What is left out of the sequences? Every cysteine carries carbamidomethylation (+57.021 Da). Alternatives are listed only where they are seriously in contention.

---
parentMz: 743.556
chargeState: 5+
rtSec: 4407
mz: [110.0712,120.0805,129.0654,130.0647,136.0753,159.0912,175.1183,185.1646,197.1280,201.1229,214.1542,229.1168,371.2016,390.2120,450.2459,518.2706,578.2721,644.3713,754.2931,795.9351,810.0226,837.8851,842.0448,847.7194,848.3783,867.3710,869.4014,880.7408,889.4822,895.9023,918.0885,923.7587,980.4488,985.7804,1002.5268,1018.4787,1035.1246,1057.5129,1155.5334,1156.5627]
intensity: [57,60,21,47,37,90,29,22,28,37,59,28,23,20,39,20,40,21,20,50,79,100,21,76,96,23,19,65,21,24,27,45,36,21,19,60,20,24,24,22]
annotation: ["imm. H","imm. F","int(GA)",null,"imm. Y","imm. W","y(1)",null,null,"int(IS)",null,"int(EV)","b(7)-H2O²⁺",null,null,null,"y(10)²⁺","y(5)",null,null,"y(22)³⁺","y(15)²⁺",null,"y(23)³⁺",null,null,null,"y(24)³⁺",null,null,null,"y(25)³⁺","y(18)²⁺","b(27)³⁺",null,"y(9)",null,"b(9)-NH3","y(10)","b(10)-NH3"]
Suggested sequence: NQIGAKFWEVISDEHGIDPTGTYHGDSDLQLDR
ID confidence: 90%
PTMs: none
Chemical formula: C162H241N45O56
Monoisotopic mass: 3712.7394 Da
Intensity explained: 63%
From protein: Tubulin beta chain (TUBB, P07437)
Neutral mass: 3712.744 Da

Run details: Biological source: Homo sapiens. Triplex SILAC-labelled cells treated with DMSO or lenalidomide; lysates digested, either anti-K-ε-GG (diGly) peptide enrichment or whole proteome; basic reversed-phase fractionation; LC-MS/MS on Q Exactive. Recorded for this sample: extract: diGly (K-epsilon-GG) ubiquitin remnant enrichment; method: triplex SILAC (light/medium/heavy), basic reversed-phase fractionation, Q Exactive; silac mix: light lenalidomide 1 uM, medium lenalidomide 0.1 uM, heavy DMSO; fraction: 7. Frag. method: HCD.